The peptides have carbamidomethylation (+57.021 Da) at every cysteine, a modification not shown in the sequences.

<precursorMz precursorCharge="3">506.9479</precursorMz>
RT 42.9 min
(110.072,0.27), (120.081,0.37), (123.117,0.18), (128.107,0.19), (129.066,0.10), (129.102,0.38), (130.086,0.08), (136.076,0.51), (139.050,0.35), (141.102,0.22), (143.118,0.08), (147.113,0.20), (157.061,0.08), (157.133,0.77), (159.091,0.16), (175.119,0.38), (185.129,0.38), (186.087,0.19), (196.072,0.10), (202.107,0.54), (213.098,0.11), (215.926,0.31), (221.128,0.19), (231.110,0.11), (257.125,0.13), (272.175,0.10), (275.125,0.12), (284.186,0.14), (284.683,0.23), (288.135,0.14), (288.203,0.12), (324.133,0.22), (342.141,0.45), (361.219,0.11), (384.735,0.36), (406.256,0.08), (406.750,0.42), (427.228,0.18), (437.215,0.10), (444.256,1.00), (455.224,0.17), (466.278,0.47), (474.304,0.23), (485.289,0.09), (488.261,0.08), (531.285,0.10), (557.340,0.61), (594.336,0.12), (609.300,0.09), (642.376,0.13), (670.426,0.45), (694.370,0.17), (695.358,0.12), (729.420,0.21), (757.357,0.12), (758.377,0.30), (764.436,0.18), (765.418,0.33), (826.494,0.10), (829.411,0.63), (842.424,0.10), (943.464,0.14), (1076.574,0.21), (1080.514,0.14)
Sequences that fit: {"VSQKPGADYVLSVR": "highly likely, 90%"}
PTMs: none; Molecular formula: C67H111N19O21; Precursor error: +1.1 ppm; Explained intensity: 10%; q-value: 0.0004; Species: Mus musculus; Precursor neutral mass: 1517.822 Da; Residues the ladder does not order: V1-K4, P5-V10, S12-V13
Interpreted peaks:
- 175.119: y1+
- 361.219: y3+
- 474.304: y4+
- 1076.574: y10+
- 594.336: y11-NH3++
- 136.076: Y immonium

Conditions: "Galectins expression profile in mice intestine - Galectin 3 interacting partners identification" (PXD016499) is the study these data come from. Derived from Mus musculus. Conditions of this sample: strain: C57BL/6; material: jejunum enterocytes. Protein digestion was performed with trypsin. MS/MS fragmentation: HCD.